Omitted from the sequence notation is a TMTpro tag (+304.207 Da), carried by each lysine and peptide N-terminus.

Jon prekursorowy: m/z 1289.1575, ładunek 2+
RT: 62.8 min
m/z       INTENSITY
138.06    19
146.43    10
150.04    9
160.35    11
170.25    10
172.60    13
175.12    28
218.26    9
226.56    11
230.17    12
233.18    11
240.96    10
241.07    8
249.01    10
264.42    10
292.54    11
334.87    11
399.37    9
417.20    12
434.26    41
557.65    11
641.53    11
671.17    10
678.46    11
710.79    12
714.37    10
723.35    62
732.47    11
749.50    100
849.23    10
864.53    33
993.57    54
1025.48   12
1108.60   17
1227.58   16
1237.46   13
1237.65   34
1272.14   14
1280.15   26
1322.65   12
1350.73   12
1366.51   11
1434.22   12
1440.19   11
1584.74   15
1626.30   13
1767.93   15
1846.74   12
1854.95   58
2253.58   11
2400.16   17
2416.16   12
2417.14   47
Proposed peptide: ESSDSTNTTIEDEDAKAR
Est. probability: 99%
Formula: C92[13C]14H175N25[15N]4O44 | Theoretical neutral mass: 2576.2699 Da | Precursor error: +11.9 ppm | Backbone bonds with an ion: 12 of 17 | Protein's organism: Mus musculus | Stretches of unproven order: S2-D4, T6-N7, K16-A17
Identified fragments:
y1: 175.12
b1: 434.26
y3: 678.46
b4: 723.35
y4-NH3: 732.47
y4: 749.50
y5: 864.53
y6: 993.57
b7: 1025.48
y7: 1108.60
b9: 1227.58
y8: 1237.65
parent-H2O^2: 1280.15
b10-H2O: 1322.65
y9: 1350.73
b12: 1584.74
y13: 1767.93
y14: 1854.95

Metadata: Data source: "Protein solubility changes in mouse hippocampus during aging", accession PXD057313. Source species: Mus musculus. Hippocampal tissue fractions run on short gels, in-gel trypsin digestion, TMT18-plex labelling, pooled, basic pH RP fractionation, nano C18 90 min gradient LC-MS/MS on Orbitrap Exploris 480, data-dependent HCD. Sample conditions: run type: fraction series; material: hippocampus; fraction: 14. The proteins had been digested by trypsin. Acquisition details: instrument Orbitrap Exploris 480, fragmentation HCD.